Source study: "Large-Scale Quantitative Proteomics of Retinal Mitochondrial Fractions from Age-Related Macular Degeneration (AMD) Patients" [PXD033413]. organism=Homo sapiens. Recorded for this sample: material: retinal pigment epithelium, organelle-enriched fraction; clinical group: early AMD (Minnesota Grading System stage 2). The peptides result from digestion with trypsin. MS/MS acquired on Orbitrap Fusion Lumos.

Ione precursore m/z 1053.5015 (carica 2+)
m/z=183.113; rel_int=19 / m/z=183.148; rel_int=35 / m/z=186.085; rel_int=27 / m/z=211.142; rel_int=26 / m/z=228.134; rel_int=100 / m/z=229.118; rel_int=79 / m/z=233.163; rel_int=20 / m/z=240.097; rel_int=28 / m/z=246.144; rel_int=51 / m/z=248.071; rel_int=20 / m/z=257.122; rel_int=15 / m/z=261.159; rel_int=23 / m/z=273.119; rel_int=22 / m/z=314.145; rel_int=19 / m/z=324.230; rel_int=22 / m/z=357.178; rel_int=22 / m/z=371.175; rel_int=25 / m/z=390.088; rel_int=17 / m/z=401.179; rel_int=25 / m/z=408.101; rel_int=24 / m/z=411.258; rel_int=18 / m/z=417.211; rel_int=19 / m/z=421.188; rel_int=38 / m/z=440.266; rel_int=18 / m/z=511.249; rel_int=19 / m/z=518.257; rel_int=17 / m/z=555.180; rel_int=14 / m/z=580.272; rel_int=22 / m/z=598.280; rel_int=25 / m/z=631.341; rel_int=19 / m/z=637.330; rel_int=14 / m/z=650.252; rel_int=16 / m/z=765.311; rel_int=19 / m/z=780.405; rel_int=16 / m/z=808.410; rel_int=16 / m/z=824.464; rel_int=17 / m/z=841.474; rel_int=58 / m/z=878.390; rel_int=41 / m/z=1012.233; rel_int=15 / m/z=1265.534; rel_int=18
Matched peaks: 183.148 [int(PI-CO)], 186.085 [int(GQ)], 211.142 [int(PI)], 228.134 [y2-H2O], 229.118 [y2-NH3], 233.163 [a2], 246.144 [y2], 248.071 [int(C[Carbamidomethyl]S)], 257.122 [int(QQ)], 261.159 [b2], 273.119 [int(SGQ)], 314.145 [int(GQQ)], 324.230 [int(PLL)], 357.178 [y3-NH3], 371.175 [int(C[Carbamidomethyl]PI)], 390.088 [int(C[Carbamidomethyl]SC[Carbamidomethyl]-H2O)], 401.179 [int(SGQQ)], 408.101 [int(C[Carbamidomethyl]SC[Carbamidomethyl])], 411.258 [int(SPLL)], 421.188 [b3], 511.249 [int(PIGEN)], 518.257 [y5], 598.280 [int(PIGENS)], 631.341 [y6], 650.252 [b5-H2O], 765.311 [b6], 824.464 [y8-NH3], 841.474 [y8], 878.390 [b7], 1265.534 [b11]
Proposed sequence: IFC[Carbamidomethyl]SC[Carbamidomethyl]PIGENSPLLSGQQV [0.90]
Modifications: carbamidomethylation on C3 and carbamidomethylation on C5 | Elemental formula: C90H144N24O30S2 | Theoretical neutral mass: 2104.9922 Da | Precursor mass error: -1.8 ppm | Share of listed intensity explained: 83% | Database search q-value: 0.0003